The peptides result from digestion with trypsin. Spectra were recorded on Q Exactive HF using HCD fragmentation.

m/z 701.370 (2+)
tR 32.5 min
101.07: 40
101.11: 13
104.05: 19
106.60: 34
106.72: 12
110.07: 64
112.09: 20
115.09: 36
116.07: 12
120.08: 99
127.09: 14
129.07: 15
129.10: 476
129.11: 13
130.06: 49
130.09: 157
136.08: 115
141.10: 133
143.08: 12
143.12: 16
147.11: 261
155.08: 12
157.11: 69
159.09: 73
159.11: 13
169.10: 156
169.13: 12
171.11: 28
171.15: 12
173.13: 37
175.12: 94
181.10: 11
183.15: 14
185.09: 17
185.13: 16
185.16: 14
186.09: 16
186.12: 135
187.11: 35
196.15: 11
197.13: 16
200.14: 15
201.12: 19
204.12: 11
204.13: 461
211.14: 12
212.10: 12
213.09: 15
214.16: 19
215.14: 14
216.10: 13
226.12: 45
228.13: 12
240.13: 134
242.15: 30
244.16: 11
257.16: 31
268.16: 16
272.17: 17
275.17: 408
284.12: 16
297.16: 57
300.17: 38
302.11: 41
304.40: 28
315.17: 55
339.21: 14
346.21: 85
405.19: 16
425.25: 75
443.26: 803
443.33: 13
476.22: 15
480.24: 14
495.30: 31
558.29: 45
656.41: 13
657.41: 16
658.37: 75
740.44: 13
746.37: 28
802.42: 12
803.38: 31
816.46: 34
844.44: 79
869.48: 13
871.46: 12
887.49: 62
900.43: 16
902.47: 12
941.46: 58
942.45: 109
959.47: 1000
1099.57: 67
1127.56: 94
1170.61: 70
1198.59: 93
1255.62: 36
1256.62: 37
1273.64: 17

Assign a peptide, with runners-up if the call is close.
RPAGLYWDPAAGK 99%

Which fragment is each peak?
ion	m/z
b8	959.47
y5	443.26
y1-H2O	129.10
y2	204.13
y3	275.17
y1	147.11
y1-NH3	130.09
int. PA	169.10
y2-H2O	186.12
int. PAA	240.13
int. PA-CO	141.10
Y immonium	136.08
b8-NH3	942.45
b10	1127.56
b11	1198.59
y4	346.21
b7	844.44
b6	658.37
W immonium	159.09
a11	1170.61
a10	1099.57
b8-H2O	941.46
int. PAAG	297.16
y6	558.29
int. PAG	226.12
int. WD	302.11
int. AG-CO	101.07
b12+i	1256.62
int. AA-CO	115.09
b12	1255.62
y2-NH3	187.11
y3-H2O	257.16
b5	495.30
int. AGL	242.15
int. GL	171.11
R-NH3 immonium	112.09
int. DP-CO	185.09
int. GL-CO	143.12
int. DPA	284.12
int. DP	213.09
int. AG	129.07
b8^2	480.24
K immonium	101.11
int. AA	143.08

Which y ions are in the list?
y1, y2, y3, y4, y5 and y6.

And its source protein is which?
Starch synthase catalytic domain-containing protein (PCOR1329_LOCUS67616, A0ABN9WI96, Prorocentrum cordatum), residues 74 to 86.

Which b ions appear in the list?
b5, b6, b7, b8, b10, b11 and b12.

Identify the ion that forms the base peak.
For m/z 959.47, the assignment is b8: the first 8 residues (RPAGLYWD), charge 1+.